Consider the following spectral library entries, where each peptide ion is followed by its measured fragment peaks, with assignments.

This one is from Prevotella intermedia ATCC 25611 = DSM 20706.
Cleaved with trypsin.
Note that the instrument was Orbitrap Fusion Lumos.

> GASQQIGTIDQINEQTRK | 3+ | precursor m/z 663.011
118.404   0.05
125.285   0.05
129.066   0.16 "b(2)"
129.102   0.15 "y(1)-H2O"
133.060   0.08
147.113   0.07 "y(1)"
159.076   0.07 "AS internal"
175.119   0.09
198.087   0.11 "b(3)-H2O"
214.155   0.17
215.138   0.12 "TI internal"
216.097   0.35 "b(3)"
229.117   0.08 "ID internal"
277.232   0.08
326.147   0.10 "b(4)-H2O"
344.156   0.16 "b(4)"
350.114   0.09
377.412   0.09
402.343   0.08
404.262   0.11 "y(3)"
444.748   0.13 "y(7)++"
491.329   0.09
493.267   0.12
550.758   0.09
566.289   0.14 "y(9)++"
569.954   0.12
585.298   0.09 "b(6)"
623.320   0.14
631.369   0.12
673.356   0.12 "y(11)++"
701.433   0.09
701.867   1.00 "y(12)++"
711.851   0.09
758.409   0.71 "y(13)++"
775.405   0.45 "y(6)"
786.321   0.09
813.428   0.21 "y(14)-H2O++"
813.930   0.29 "y(14)-NH3++"
822.435   0.18 "y(14)++"
888.488   0.17 "y(7)"
894.423   0.12
1016.546   0.22 "y(8)"
1113.559   0.11 "y(9)-H2O"
1131.569   0.31 "y(9)"
1383.691   0.10
1402.725   0.10 "y(12)"
1615.158   0.12
1869.694   0.10
Probability correct: 99%

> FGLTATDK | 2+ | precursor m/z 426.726
84.080   0.03 "imm K-NH3"
86.096   0.39 "imm L/I"
87.055   0.04
98.096   0.03
110.071   0.03
120.080   1.00 "imm F"
129.102   0.09 "y(1)-H2O"
130.086   0.03 "y(1)-NH3"
136.076   0.02
147.113   0.05 "y(1)"
148.892   0.02
148.900   0.02
148.907   0.04
148.915   0.08
148.931   0.10
148.939   0.05
148.946   0.03
148.954   0.02
154.158   0.07
173.092   0.04 "TA internal"
175.118   0.04
177.102   0.10 "a(2)"
178.245   0.04
183.112   0.08
187.144   0.03 "LT-CO internal"
197.164   0.03
198.087   0.02
199.180   0.02
200.139   0.10
205.097   0.12 "b(2)"
211.107   0.06
215.139   0.03 "LT internal"
226.118   0.02
228.134   0.30
229.093   0.06
244.165   0.02
254.150   0.03 "GLT-H2O internal"
262.139   0.08 "y(2)"
263.103   0.02
268.201   0.04
272.160   0.02 "GLT internal"
280.129   0.03
285.124   0.02
296.196   0.16
297.155   0.03
313.175   0.02
314.181   0.02
325.150   0.06
342.177   0.07
345.176   0.02 "y(3)-H2O"
363.187   0.12 "y(3)"
369.216   0.02
393.213   0.08
409.178   0.02
410.239   0.04
416.212   0.03 "y(4)-H2O"
434.224   0.11 "y(4)"
443.218   0.02
517.262   0.03 "y(5)-H2O"
535.272   0.19 "y(5)"
629.281   0.03
648.356   0.08 "y(6)"
687.367   0.05 "y(7)-H2O"
705.377   0.32 "y(7)"
Probability correct: 99%